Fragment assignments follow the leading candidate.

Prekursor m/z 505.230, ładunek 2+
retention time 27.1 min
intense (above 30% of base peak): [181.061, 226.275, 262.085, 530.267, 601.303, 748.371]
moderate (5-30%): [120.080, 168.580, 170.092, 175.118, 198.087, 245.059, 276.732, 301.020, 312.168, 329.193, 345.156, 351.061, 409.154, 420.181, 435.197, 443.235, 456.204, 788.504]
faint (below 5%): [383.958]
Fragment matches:
* 175.118 = y1+
* 329.193 = y3+
* 443.235 = y4+
* 530.267 = y5+
* 601.303 = y6+
* 748.371 = y7+
* 262.085 = b2+
* 409.154 = b3+
* 312.168 = y3-NH3+
* 198.087 = b2-CH4SO+
* 245.059 = b2-NH3+
* 345.156 = b3-CH4SO+
* 120.080 = Imm-F
Peptide call: NM(ox)FASNPGR [near certain]
Molecular formula: C41H64N14O14S
Theoretical neutral mass: 1008.4447 Da
Cleavages seen: 6 of 8
Taxon: Chlamydomonas reinhardtii
Measured neutral mass: 1008.445 Da

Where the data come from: Species in the dataset: Synechocystis sp. PCC 6803 and Chlamydomonas reinhardtii. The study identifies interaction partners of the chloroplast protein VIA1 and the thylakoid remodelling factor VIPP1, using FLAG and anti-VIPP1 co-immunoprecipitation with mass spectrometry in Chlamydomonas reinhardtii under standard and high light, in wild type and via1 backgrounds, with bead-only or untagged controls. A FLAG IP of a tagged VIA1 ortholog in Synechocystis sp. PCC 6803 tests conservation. Recorded for this sample: extract: co-immunoprecipitation eluate, in-gel trypsin digest. Digested with trypsin. How were the ions fragmented? By HCD.